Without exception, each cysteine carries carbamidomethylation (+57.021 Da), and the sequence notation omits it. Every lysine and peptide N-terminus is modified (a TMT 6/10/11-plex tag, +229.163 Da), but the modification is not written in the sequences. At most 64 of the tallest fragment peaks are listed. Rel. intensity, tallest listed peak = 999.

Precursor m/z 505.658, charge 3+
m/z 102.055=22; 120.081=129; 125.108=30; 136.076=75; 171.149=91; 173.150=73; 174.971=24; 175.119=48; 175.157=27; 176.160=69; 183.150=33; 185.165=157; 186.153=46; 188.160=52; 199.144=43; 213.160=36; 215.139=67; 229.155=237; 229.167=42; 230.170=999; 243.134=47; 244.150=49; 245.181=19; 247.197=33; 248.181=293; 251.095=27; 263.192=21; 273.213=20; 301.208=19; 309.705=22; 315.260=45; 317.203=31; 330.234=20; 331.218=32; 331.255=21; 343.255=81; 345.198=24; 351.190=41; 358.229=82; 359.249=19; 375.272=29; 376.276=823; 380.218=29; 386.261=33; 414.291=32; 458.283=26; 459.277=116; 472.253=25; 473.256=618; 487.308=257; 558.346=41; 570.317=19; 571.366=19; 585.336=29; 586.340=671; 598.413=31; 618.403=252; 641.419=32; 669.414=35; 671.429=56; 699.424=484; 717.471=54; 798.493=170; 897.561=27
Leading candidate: QDLIVVLEK
Confidence: firm
Modifications: only the fixed ones
Molecular formula: C64[13C]8H125N13[15N]2O19
Theoretical neutral mass: 1513.9485 Da
Cleavages seen: 7 of 8
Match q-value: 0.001
Observed mass: 1513.952 Da
Peak annotations:
| m/z | ion |
|---|---|
| 230.170 | tag ion |
| 376.276 | y1 |
| 586.340 | b3 |
| 473.256 | b2 |
| 699.424 | b4 |
| 487.308 | y2-18 |
| 618.403 | y3 |
| 798.493 | b5 |
| 185.165 | internal-IV-28 |
| 171.149 | internal-VV-28 |
| 358.229 | b1 |
| 215.139 | internal-LE-28 |
| 671.429 | a4 |
| 717.471 | y4 |
| 243.134 | internal-LE |
| 199.144 | internal-VV |
| 558.346 | a3 |
| 213.160 | internal-IV |
| 897.561 | b6 |
| 309.705 | y3^2 |
| 102.055 | Imm-E |
| 330.234 | a1 |
| 359.249 | y1-17 |

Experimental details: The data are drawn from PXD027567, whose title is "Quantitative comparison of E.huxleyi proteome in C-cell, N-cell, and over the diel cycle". The sample analysed here came from Emiliania huxleyi. Protease: trypsin. MS2 spectra: HCD, acquired on Q Exactive HF.